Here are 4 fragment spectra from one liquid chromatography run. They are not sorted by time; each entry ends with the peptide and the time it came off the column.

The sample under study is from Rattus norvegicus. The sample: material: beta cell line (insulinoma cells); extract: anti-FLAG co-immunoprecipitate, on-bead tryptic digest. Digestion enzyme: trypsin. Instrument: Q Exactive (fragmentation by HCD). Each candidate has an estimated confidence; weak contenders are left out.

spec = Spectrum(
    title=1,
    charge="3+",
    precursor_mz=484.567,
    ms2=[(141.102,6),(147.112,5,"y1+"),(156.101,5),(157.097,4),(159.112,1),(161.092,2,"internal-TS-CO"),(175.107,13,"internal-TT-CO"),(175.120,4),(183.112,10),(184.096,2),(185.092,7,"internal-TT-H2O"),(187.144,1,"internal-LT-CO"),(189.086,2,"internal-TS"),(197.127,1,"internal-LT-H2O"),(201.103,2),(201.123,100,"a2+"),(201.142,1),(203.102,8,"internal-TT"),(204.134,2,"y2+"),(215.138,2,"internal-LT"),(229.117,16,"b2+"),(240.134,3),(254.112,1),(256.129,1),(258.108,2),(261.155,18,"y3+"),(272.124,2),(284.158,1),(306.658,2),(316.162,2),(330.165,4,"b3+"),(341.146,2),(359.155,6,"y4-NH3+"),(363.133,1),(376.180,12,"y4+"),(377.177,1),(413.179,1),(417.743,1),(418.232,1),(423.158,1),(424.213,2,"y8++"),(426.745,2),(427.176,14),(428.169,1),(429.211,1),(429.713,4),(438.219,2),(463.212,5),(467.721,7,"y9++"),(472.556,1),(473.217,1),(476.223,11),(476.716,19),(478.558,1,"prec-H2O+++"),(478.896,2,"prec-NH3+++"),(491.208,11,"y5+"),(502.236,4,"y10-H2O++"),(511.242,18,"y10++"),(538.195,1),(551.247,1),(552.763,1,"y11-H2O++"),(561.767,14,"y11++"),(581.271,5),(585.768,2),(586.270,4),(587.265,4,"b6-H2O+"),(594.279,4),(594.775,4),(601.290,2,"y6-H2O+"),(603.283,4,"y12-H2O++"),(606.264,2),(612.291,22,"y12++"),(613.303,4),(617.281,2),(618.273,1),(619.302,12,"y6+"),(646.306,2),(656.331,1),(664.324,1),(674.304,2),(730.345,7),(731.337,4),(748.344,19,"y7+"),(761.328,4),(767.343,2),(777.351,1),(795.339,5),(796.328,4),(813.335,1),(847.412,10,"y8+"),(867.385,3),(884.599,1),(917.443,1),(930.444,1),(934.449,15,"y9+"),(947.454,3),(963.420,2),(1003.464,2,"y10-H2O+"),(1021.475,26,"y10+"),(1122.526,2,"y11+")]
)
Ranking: {"DLTTSSVEKDN[Deamidated]GGK": "confident"}
Elution time: 40.4 minutes

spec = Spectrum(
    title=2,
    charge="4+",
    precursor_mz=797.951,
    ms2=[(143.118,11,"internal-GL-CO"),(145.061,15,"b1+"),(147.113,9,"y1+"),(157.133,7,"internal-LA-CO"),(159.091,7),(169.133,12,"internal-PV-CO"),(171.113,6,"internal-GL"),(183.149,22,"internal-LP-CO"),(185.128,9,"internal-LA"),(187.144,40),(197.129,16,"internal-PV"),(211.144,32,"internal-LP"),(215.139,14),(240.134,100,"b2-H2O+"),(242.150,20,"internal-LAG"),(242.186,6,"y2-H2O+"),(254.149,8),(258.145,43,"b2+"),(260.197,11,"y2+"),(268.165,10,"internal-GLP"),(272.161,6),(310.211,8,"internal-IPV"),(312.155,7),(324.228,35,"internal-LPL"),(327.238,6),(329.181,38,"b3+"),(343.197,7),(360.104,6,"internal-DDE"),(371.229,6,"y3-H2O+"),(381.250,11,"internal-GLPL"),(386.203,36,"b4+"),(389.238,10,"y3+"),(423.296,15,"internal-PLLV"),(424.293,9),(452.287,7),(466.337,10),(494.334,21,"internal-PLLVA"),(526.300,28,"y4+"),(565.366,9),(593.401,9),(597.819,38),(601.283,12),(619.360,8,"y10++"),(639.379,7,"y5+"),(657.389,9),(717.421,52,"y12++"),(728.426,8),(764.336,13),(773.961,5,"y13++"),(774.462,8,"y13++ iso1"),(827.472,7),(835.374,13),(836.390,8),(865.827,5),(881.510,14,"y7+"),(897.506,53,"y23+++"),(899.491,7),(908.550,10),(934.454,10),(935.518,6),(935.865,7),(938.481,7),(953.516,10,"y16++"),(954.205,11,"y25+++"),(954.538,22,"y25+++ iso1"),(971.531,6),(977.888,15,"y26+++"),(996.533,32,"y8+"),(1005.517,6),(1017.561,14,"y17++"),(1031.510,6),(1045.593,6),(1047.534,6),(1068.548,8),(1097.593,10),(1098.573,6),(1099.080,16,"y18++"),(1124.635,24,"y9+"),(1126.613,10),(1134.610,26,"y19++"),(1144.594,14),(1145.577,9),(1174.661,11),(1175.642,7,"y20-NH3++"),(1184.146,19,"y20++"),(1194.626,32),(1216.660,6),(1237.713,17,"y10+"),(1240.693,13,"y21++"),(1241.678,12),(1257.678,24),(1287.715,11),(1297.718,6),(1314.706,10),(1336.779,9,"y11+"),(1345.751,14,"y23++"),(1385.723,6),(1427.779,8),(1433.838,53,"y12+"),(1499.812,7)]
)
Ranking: {"[Carbamyl]-TLAGLPLLVAYKDDEIPVLKDELIHELK": "probable"}
Elution time: 104.7 minutes

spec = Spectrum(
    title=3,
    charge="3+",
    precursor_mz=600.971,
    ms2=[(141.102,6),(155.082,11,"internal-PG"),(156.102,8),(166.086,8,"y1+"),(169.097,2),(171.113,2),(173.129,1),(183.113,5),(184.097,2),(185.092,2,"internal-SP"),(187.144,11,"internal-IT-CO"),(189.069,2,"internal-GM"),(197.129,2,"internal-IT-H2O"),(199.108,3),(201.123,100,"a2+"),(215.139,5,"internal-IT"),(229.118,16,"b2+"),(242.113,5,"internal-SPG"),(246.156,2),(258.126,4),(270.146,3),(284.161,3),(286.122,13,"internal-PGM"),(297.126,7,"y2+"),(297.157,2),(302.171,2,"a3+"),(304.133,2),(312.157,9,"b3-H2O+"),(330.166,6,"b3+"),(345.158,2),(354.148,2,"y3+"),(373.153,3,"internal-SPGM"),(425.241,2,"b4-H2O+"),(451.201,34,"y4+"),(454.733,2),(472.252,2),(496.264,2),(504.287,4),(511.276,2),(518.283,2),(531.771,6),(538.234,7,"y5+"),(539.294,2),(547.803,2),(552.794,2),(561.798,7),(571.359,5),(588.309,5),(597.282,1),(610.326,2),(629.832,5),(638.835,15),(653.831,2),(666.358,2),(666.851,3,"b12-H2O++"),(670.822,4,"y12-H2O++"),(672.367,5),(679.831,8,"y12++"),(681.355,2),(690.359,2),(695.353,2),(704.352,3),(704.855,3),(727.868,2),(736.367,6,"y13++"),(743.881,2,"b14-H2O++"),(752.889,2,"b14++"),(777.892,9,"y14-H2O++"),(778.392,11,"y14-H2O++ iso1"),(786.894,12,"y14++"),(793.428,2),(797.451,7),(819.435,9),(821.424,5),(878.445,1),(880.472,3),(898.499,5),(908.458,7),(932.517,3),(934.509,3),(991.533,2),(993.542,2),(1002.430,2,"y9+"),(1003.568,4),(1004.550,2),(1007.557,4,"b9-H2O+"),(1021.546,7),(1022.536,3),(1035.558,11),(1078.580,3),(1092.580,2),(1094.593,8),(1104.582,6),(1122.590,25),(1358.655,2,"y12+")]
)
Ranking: {"DITLSIRPETHSPGMF": "confident"}
Elution time: 85.4 minutes

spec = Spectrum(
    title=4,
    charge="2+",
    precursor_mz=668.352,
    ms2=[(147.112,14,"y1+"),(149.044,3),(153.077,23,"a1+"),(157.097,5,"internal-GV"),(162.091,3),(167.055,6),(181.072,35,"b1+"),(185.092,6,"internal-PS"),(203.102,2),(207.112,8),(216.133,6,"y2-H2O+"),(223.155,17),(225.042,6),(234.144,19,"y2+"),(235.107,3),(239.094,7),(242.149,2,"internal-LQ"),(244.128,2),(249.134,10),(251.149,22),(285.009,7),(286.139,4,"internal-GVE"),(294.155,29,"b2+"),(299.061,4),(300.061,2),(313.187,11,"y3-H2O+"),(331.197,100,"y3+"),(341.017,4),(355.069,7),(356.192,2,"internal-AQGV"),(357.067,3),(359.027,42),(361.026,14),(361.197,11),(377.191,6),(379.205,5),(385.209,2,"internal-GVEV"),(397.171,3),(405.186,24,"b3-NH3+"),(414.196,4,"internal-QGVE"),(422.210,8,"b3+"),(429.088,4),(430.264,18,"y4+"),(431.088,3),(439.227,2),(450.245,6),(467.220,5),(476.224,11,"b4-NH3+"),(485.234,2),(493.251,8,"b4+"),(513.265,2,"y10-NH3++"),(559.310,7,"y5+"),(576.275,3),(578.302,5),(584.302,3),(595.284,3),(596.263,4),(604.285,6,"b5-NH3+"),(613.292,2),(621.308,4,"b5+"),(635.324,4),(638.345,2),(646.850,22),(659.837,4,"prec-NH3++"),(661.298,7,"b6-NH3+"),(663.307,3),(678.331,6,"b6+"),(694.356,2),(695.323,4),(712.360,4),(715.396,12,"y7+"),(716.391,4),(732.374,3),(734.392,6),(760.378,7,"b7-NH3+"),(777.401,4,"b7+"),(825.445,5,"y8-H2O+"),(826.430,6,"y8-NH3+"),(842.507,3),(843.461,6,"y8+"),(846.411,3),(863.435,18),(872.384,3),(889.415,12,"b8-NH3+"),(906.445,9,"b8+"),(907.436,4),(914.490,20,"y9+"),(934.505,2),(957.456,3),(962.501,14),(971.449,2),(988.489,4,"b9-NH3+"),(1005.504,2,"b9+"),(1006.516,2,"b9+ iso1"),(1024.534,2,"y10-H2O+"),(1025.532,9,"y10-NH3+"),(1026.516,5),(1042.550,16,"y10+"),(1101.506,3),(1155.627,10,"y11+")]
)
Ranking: {"[Carbamyl]-HLQAQGVEVPSK": "probable"}
Elution time: 54.1 minutes